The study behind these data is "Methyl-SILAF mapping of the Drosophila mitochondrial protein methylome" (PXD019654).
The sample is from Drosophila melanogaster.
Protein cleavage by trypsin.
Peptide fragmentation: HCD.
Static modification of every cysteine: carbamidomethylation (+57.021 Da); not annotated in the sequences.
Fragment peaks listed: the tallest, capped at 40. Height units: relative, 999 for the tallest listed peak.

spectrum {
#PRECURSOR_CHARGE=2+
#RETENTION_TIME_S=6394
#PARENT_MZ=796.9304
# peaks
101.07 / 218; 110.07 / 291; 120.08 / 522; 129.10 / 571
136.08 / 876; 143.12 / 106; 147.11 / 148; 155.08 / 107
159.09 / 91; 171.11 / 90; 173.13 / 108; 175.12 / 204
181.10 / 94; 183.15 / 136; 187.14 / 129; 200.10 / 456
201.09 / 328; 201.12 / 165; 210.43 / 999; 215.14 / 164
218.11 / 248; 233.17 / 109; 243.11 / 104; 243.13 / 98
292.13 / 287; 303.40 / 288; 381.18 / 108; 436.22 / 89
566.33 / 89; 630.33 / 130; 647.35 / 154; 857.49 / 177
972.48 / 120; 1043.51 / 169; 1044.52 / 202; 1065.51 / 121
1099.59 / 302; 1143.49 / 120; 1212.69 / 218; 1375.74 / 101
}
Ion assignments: 218.11 y2 +QA | 381.18 y3 +Y | 647.35 b6 | 857.49 b8 +PI | 1099.59 b11 +AGN | 1212.69 b12 +L | 1375.74 b13 +Y | 200.10 y2-H2O | 201.09 y2-NH3 | 1043.51 y10-NH3 | 630.33 b6-NH3 | 243.11 internal AGN | 566.33 internal PIAGNL | 101.07 immonium Q | 136.08 immonium Y | 1044.52 y10-NH3 isotope
Peptide matches:
1) KYALGNPIAGNLYQA [fairly confident, 90%]
Elemental formula: C73H113N19O21
Monoisotopic mass: 1591.8358 Da
Intensity explained: 43%
Cleavages seen: 5 of 14
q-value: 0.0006
Protein match: GH25425p (Dmel\CG6180, Q9VK60)
Location: 228-242
Protein's organism: Drosophila melanogaster
Order not fixed by the main ion series: K1-N6, P7-I8, A9-N11, Q14-A15